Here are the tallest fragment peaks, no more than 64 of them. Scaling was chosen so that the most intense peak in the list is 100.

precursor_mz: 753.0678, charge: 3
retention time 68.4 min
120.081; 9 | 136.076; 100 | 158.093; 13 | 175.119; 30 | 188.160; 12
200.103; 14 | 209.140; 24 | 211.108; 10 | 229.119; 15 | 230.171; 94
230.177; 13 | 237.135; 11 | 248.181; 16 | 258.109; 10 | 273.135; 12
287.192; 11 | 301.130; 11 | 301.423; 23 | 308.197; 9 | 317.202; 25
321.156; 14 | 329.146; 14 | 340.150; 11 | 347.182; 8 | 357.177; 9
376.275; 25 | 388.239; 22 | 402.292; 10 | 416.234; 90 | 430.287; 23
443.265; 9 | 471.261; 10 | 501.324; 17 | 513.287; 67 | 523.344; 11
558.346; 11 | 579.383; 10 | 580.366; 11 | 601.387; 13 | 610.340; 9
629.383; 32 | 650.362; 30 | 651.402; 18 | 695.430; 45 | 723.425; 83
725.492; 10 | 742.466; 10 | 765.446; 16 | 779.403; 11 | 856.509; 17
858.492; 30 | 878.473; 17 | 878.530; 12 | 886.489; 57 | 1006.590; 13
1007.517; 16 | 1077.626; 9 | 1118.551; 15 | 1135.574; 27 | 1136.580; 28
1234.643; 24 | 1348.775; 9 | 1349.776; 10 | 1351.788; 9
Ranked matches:
1. [TMT6plex]-GEPPLYHVQEVEAQIYR | 0.99
PTMs: a TMT 6/10/11-plex tag on the N-terminus
Calculated mass: 2256.1742 Da
Precursor error: +3.3 ppm
Intensity explained: 70%
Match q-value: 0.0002
From protein: Metaxin (Mtx3, D3YTP3)
Taxon: Mus musculus
Ions assigned:
136.076: imm Y
158.093: y1-NH3
175.119: y1
200.103: int. AQ
209.140: int. HV-CO
211.108: int. EV-H2O
229.119: int. EV
230.171: intact tag
237.135: int. HV
258.109: int. QE
273.135: int. YH-CO
287.192: b1
301.130: int. YH
308.197: int. PPL
321.156: y2-NH3
329.146: int. EAQ
357.177: int. VQE
388.239: a2
416.234: b2
471.261: int. PPLY
513.287: b3
610.340: b4
650.362: y5
695.430: a5
723.425: b5
779.403: y6
858.492: a6
878.473: y7
886.489: b6
1007.517: y8
1118.551: y9-NH3
1135.574: y9
1136.580: y9 isotope
1234.643: y10

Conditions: Organism of origin: Mus musculus. Sample conditions: run type: fraction series; material: hippocampus; time: 12 months of age; extract: RIPA-insoluble fraction (8 M urea, 2% SDS); tmt mix: wild type and N40K transgenic; fraction: 33. The proteins had been digested by trypsin. Instrument: Q Exactive HF, HCD.